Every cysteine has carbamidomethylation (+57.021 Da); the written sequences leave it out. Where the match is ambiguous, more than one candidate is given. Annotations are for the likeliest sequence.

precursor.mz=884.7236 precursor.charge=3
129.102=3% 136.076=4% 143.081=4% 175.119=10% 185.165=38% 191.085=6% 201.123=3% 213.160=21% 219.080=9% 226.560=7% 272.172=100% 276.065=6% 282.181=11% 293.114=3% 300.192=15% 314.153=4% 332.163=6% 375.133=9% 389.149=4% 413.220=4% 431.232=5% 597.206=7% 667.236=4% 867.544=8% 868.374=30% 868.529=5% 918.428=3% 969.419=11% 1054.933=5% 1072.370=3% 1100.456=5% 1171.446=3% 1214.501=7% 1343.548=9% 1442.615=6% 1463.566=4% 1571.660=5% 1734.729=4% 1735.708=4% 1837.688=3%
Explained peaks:
mz,ion
175.119,y1 +R
272.172,y2 +P
868.374,y7
969.419,y8 +T
1100.456,y9 +M
1214.501,y10 +N
1343.548,y11 +E
1442.615,y12 +V
1571.660,y13 +E
1734.729,y14 +Y
1054.933,y17²⁺ +CDV
213.160,b2 +VL
300.192,b3 +S
431.232,b4 +M
282.181,b3-H2O
413.220,b4-H2O
185.165,a2
191.085,internal-SM-CO
201.123,internal-LS
219.080,internal-SM
276.065,internal-CD
293.114,internal-YE
314.153,internal-LSM-H2O
332.163,internal-LSM
375.133,internal-CDV
389.149,internal-ICD
597.206,internal-PCSHD
136.076,immonium Y
Best hit: VLSMICDVYEVENMTPCSHDPR (0.99)
Elemental formula: C110H174N30O38S4; Calculated monoisotopic mass: 2651.1488 Da; Explained intensity: 87%; Backbone bonds with an ion: 14 of 21; From protein: Glutamine synthetase, type I (Ferpe_1870, H9UEH6); Order not fixed by the main ion series: V1-L2, C6-V8, P16-D20

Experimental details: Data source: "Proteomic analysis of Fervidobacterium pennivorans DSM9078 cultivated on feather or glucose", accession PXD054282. Source organism: Fervidobacterium pennivorans DSM 9078. Recorded for this sample: strain: DSM 9078; genome: CP003260. enzyme=trypsin. Source instrument: Orbitrap Exploris 480.